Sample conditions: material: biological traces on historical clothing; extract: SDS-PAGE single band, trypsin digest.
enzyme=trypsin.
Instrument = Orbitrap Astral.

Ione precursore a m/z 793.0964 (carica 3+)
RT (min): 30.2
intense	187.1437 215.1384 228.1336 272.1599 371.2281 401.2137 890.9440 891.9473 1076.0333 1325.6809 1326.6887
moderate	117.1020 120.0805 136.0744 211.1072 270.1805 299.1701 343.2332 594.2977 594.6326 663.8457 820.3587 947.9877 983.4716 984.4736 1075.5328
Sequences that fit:
1. TLGVILPTEQPLTFETHVPER (0.90)
Modifications: none; Formula: C108H173N27O33; Precursor error: -0.6 ppm; Matched intensity: 48%; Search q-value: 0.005; Neutral mass: 2376.267 Da; Residues the ladder does not order: T1-L2, P7-Q10, P11-V18, P19-R21
Assignments: immonium F = 120.08 | a2+ = 187.14 | b2+ = 215.14 | int(LGV) = 270.18 | b3+ = 272.16 | a4+ = 343.23 | b4+ = 371.23 | y3+ = 401.21 | y15++ = 890.94 | y11+ = 1325.68 | y11+ iso1 = 1326.69